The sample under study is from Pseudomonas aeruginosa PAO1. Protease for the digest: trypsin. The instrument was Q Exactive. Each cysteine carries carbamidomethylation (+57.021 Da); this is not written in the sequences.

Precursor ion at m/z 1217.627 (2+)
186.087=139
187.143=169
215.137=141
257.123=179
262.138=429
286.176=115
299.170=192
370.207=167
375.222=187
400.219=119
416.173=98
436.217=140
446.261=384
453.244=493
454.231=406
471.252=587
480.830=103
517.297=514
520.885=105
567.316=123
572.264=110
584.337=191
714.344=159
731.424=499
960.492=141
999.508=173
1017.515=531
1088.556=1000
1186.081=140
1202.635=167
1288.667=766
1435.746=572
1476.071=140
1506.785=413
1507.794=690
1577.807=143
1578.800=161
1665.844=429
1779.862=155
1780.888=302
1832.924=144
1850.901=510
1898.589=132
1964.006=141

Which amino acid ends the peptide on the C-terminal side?
Lysine (K).

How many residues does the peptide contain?
26 residues in total.

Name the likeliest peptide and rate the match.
{"TLANAIADSAAFSIAGGGDTLAAIDK": 0.99}

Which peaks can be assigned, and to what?
y2 262.138 | y3 375.222 | y4 446.261 | y5 517.297 | y7 731.424 | y10 960.492 | y11 1017.515 | y12 1088.556 | y14 1288.667 | y15 1435.746 | y16 1506.785 | y17 1577.807 | y19 1779.862 | y20 1850.901 | y21 1964.006 | b2 215.137 | b3 286.176 | b4 400.219 | b5 471.252 | b6 584.337 | b11 999.508 | b5-H2O 453.244 | b5-NH3 454.231 | b6-NH3 567.316 | a2 187.143 | int. AN 186.087 | int. ANA 257.123 | int. LAN 299.170 | int. LANA 370.207 | y16 13C 1507.794 | y17 13C 1578.800

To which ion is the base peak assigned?
That peak, m/z 1088.556, is y12: the last 12 residues (AGGGDTLAAIDK), charge 1+.